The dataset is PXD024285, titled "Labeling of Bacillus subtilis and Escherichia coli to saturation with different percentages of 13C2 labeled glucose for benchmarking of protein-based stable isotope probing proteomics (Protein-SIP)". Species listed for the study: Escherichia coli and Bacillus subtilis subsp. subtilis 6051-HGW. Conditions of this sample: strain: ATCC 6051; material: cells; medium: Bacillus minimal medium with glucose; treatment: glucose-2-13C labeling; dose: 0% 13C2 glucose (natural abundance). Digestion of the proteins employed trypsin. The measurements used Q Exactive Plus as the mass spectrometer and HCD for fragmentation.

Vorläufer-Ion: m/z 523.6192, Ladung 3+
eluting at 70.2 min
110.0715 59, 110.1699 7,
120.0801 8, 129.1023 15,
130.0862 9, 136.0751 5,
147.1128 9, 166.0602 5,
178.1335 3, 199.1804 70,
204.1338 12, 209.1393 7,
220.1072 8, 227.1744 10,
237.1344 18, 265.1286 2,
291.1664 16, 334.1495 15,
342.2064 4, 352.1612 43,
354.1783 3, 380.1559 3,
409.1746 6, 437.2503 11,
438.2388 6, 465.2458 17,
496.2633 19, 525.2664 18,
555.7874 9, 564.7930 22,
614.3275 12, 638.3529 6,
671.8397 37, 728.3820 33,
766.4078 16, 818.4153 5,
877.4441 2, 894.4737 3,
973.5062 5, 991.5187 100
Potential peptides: {"LLDVHPQGAISFSGK": "99%"}
Mods: none
Elemental formula: C71H113N19O21
Monoisotopic mass: 1567.8358 Da
Bond coverage: 13 of 14
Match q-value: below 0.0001
Protein's organism: Bacillus subtilis
Precursor neutral mass: 1567.836 Da
Order not shown by the fragments: G8-A9
What each peak is: 147.1128 [y1 +K], 204.1338 [y2 +G], 291.1664 [y3 +S], 438.2388 [y4 +F], 525.2664 [y5 +S], 638.3529 [y6 +I], 766.4078 [y8 +GA], 894.4737 [y9 +Q], 991.5187 [y10 +P], 496.2633 [y10++], 564.7930 [y11++ +H], 614.3275 [y12++ +V], 671.8397 [y13++ +D], 728.3820 [y14++ +L], 227.1744 [b2 +LL], 129.1023 [y1-H2O], 130.0862 [y1-NH3], 877.4441 [y9-NH3], 973.5062 [y10-H2O], 555.7874 [y11-H2O++], 199.1804 [a2], 209.1393 [int VH-CO], 237.1344 [int VH], 352.1612 [int DVH], 354.1783 [int PQGA], 465.2458 [int LDVH], 110.0715 [H immonium], 120.0801 [F immonium]